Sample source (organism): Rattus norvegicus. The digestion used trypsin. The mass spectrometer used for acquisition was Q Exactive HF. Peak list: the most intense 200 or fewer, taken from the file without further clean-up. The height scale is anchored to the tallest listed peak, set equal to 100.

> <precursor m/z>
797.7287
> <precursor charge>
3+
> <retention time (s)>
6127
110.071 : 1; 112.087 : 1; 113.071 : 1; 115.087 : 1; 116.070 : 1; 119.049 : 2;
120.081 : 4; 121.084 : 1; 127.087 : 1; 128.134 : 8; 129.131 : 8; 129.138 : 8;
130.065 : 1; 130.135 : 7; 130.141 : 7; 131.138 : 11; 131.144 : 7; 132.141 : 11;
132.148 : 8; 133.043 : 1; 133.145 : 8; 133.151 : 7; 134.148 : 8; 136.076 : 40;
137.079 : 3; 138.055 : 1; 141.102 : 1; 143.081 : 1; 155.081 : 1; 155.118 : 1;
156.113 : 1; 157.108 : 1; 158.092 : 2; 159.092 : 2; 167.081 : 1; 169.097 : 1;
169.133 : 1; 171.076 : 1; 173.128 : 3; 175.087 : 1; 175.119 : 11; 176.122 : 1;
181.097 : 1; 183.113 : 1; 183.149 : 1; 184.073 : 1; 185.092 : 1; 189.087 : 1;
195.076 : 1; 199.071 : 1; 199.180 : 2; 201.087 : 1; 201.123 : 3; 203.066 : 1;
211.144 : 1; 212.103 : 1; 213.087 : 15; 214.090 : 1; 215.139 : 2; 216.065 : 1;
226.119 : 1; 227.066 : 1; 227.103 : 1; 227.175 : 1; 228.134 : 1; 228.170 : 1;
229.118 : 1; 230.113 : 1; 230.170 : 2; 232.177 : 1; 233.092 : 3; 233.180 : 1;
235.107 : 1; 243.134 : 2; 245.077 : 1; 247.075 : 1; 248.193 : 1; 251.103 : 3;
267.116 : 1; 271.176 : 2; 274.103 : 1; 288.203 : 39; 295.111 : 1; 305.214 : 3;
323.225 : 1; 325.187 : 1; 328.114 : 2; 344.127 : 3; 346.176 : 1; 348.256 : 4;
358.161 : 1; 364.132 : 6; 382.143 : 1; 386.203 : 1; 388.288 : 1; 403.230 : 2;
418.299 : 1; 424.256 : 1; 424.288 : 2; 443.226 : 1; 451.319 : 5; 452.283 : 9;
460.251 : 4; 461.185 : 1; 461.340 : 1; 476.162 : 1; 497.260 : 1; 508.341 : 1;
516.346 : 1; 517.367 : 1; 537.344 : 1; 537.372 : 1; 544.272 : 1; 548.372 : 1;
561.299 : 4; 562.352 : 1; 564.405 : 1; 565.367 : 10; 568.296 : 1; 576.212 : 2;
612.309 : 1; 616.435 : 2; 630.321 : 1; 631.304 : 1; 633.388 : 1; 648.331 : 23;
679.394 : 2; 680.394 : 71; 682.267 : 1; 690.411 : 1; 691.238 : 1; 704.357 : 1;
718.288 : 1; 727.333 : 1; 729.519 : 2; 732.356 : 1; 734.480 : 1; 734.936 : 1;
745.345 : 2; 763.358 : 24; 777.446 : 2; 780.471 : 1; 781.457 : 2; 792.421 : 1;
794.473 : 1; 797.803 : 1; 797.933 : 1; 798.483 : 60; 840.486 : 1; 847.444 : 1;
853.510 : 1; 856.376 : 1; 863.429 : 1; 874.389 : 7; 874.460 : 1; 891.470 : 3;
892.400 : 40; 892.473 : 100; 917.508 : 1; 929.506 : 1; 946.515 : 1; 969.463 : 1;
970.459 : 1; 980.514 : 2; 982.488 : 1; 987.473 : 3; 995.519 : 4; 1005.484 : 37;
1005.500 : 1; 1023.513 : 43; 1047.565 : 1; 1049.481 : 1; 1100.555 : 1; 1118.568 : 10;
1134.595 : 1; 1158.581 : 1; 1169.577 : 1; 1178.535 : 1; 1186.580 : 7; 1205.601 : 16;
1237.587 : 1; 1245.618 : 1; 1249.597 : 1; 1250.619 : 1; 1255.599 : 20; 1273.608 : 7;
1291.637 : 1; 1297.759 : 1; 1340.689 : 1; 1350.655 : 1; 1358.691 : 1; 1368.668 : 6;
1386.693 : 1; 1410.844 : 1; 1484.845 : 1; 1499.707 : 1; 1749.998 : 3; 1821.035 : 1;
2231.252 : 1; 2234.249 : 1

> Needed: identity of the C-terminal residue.
Arginine, symbol R.

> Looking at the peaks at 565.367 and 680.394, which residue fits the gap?
A difference of 115.027 is observed; it matches aspartate (D), residue mass 115.027.

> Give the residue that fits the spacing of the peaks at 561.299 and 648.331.
Subtraction gives 87.032, which matches the residue mass of serine (S) (87.032).

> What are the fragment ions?
m/z 112.09: imm(R-NH3)
m/z 120.08: imm(F)
m/z 121.08: imm(F) iso1
m/z 128.13: reporter ion
m/z 129.13: reporter ion
m/z 129.14: reporter ion
m/z 130.14: reporter ion
m/z 130.14: reporter ion
m/z 131.14: reporter ion
m/z 131.14: reporter ion
m/z 132.14: reporter ion
m/z 132.15: reporter ion
m/z 133.15: reporter ion
m/z 133.15: reporter ion
m/z 134.15: reporter ion
m/z 136.08: imm(Y)
m/z 137.08: imm(Y) iso1
m/z 157.11: y1-H2O
m/z 158.09: y1-NH3
m/z 171.08: internal ST-H2O
m/z 173.13: internal SL-CO
m/z 175.12: y1
m/z 176.12: y1 iso1
m/z 183.11: internal SL-H2O
m/z 185.09: internal DP-CO
m/z 189.09: internal ST
m/z 199.18: internal LL-CO
m/z 201.12: internal SL
m/z 203.07: internal DS
m/z 213.09: internal DP
m/z 214.09: internal DP iso1
m/z 215.14: internal LE-CO
m/z 227.07: internal ED-H2O
m/z 227.18: internal LL
m/z 229.12: internal LD
m/z 233.09: internal YS-H2O
m/z 243.13: internal LE
m/z 245.08: internal ED
m/z 247.08: internal DM
m/z 251.10: internal YS
m/z 267.12: internal MY-CO
m/z 271.18: y2-NH3
m/z 274.10: internal TGD
m/z 288.20: y2
m/z 295.11: internal MY
m/z 305.21: tag ion
m/z 328.11: internal DPD
m/z 344.13: internal PDM
m/z 358.16: internal LED
m/z 364.13: internal MYS-H2O
m/z 382.14: internal MYS
m/z 386.20: y3-NH3
m/z 403.23: y3
m/z 424.29: a1
m/z 443.23: y4-NH3
m/z 452.28: b1
m/z 460.25: y4
m/z 537.37: a2
m/z 544.27: y5-NH3
m/z 561.30: y5
m/z 565.37: b2
m/z 630.32: y6-H2O
m/z 631.30: y6-NH3
m/z 648.33: y6
m/z 680.39: b3
m/z 745.35: y7-H2O
m/z 763.36: y7
m/z 777.45: b4
m/z 874.39: y8-H2O
m/z 874.46: b5-H2O
m/z 892.40: y8
m/z 892.47: b5
m/z 970.46: y17^2+
m/z 987.47: y9-H2O
m/z 995.52: a6
m/z 1005.48: y9
m/z 1005.50: b6-H2O
m/z 1023.51: b6
m/z 1100.56: y10-H2O
m/z 1118.57: y10
m/z 1158.58: a7
m/z 1186.58: b7
m/z 1205.60: y11
m/z 1245.62: a8
m/z 1255.60: b8-H2O
m/z 1273.61: b8
m/z 1350.66: y12-H2O
m/z 1358.69: a9
m/z 1368.67: y12
m/z 1386.69: b9
m/z 1499.71: y13

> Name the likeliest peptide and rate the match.
- (tmtpro)-FLDPDMYSLLEDSTGDLR - 99%

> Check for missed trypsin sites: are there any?
None were missed.

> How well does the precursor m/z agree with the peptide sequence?
Theoretical m/z = 797.7285, thus error = +0.3 ppm.